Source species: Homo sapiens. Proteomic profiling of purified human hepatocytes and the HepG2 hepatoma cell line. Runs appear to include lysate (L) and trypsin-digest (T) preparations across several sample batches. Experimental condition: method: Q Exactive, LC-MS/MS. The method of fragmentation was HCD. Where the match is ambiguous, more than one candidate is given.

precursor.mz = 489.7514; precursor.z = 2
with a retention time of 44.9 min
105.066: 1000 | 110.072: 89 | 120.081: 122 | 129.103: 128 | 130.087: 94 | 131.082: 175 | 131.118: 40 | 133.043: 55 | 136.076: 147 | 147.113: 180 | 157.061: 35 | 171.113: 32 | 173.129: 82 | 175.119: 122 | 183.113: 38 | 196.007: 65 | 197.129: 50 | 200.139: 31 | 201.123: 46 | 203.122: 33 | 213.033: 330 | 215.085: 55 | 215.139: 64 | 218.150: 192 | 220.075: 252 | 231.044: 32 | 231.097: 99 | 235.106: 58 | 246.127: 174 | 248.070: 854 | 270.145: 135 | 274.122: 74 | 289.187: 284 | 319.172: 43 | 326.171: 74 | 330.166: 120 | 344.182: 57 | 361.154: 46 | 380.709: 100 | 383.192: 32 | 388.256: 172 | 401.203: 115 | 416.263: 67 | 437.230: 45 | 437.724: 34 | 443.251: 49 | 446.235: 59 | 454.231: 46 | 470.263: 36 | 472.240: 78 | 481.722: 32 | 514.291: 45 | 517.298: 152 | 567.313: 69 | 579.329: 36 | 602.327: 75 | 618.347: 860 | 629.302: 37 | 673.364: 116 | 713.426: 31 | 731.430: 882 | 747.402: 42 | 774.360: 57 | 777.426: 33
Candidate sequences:
1. SC(cam)ITEVAAK [99%]
Explained intensity: 60%
Backbone bonds with an ion: 8 of 8
Protein's organism: Homo sapiens
Order taken from the database: none
Ions assigned: 129.103 = y1-H2O | 130.087 = y1-NH3 | 133.043 = Imm-C(cam) | 147.113 = y1 | 171.113 = internal-VA | 197.129 = internal-IT-H2O | 200.139 = y2-H2O | 201.123 = y2-NH3 | 215.139 = internal-IT | 218.150 = y2 | 220.075 = a2 | 231.097 = internal-TE | 246.127 = internal-C(cam)I-CO | 248.070 = b2 | 274.122 = internal-C(cam)I | 289.187 = y3 | 326.171 = internal-ITE-H2O | 330.166 = internal-TEV | 344.182 = internal-ITE | 361.154 = b3 | 388.256 = y4 | 401.203 = internal-TEVA | 437.230 = y8-H2O^2+ | 437.724 = y8-NH3^2+ | 443.251 = internal-ITEV | 446.235 = y8^2+ | 517.298 = y5 | 618.347 = y6 | 713.426 = y7-H2O | 731.430 = y7